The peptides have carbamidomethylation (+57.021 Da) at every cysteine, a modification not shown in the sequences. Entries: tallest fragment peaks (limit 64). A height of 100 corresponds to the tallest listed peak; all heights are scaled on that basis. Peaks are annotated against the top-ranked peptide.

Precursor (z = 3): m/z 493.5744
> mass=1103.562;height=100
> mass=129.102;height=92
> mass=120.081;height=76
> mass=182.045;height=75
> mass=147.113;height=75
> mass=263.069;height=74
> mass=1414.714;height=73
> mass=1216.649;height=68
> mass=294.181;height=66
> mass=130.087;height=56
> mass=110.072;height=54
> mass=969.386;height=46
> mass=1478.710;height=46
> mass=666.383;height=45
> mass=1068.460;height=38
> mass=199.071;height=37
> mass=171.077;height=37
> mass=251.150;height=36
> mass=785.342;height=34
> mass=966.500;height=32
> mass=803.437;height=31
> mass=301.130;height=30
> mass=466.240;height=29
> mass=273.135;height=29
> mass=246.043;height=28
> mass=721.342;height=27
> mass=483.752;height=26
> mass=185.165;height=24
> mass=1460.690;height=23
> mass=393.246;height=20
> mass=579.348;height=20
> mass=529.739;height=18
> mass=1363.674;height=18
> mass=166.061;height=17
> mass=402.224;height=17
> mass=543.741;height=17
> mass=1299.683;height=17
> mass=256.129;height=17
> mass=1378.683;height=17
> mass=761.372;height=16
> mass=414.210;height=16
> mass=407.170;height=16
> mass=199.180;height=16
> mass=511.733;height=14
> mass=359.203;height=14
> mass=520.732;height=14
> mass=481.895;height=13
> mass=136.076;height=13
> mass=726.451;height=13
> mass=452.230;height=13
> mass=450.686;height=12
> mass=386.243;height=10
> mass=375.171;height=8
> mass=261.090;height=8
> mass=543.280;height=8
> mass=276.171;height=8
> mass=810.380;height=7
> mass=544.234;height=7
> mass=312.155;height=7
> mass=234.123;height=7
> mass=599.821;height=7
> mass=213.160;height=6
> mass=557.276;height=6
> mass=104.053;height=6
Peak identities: 147.113 y1, 294.181 y2, 393.246 y3, 579.348 y5, 666.383 y6, 803.437 y7, 402.224 y7++, 966.500 y8, 483.752 y8++, 1103.562 y9, 1216.649 y10, 1363.674 y11, 263.069 b2, 407.170 b6++, 450.686 b7++, 543.741 b9++, 129.102 y1-H2O, 130.087 y1-NH3, 276.171 y2-H2O, 543.280 y9-H2O++, 599.821 y10-H2O++, 1299.683 y11-CH4SO, 199.071 b2-CH4SO, 312.155 b3-CH4SO, 969.386 b8-H2O, 1068.460 b9-H2O, 1478.710 precursor, 251.150 int IH, 273.135 int HY-CO, 301.130 int HY, 414.210 int IHY, 104.053 immonium M, 110.072 immonium H, 120.081 immonium F, 136.076 immonium Y
Candidate: DM[+15.9949]IHYHSSVVFK
Reliability: 0.99
Monoisotopic mass: 1477.7024 Da
Mass error: -0.7 ppm
Bond coverage: 10 of 11

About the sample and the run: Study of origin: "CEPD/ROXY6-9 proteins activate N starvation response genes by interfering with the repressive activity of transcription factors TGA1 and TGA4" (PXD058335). The sample material stems from Arabidopsis thaliana. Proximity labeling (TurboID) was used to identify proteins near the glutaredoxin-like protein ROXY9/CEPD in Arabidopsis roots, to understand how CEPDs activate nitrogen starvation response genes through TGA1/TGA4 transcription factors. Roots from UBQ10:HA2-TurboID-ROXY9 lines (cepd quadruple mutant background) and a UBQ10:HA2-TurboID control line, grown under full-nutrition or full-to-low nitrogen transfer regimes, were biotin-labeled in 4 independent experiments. Proteolytic enzyme: trypsin. Spectrometer: Q Exactive HF. Fragment m/z values are singly charged equivalents where a charge could be assigned, and as recorded otherwise.